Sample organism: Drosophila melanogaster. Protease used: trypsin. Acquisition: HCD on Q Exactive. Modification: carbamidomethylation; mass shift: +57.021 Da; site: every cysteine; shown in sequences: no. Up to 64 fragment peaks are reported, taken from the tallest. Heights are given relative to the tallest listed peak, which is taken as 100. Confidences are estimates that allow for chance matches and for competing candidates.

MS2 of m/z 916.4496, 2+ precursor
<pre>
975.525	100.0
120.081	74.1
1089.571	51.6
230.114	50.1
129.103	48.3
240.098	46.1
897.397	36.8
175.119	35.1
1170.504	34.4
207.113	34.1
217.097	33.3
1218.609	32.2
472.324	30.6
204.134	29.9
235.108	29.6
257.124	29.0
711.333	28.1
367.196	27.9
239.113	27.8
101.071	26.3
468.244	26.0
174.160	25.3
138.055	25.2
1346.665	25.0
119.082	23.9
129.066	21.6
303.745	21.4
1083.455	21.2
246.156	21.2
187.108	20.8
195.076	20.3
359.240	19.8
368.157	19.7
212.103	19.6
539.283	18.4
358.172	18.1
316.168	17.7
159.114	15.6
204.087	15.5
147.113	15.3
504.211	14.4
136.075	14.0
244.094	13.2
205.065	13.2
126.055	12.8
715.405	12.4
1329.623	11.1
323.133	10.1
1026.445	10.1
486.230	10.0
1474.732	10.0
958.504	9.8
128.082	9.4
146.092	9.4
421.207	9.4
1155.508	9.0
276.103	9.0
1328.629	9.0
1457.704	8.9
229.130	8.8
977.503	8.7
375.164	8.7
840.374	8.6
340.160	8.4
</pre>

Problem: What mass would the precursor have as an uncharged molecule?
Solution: Using (m/z − 1.00728) × 2, the mass is 1830.885 Da.

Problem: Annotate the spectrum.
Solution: 175.12 = y1 | 246.16 = y2 | 359.24 = y3 | 472.32 = y4 | 715.41 = y6 | 975.53 = y8 | 1089.57 = y9 | 1218.61 = y10 | 1346.67 = y11 | 1474.73 = y12 | 230.11 = b2 | 358.17 = b3 | 486.23 = b4 | 229.13 = y2-NH3 | 958.50 = y8-NH3 | 1457.70 = y12-NH3 | 212.10 = b2-H2O | 340.16 = b3-H2O | 375.16 = int. NPY | 504.21 = int. ENPY | 101.07 = immonium Q | 136.08 = immonium Y

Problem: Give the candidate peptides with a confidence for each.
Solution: TQQQQENPYNEIIAR
Confidence in the match: confident, 99%
Runners-up: nothing close

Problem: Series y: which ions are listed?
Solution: y1, y2, y3, y4, y6, y8, y9, y10, y11 and y12.

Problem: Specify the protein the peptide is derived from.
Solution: Large ribosomal subunit protein uL10m (mRpL10, Q9VPL3), residues 68 to 82.

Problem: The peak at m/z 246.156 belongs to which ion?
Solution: The peak at m/z 246.156 comes from y2, that is, the last 2 residues (AR), charge 1+.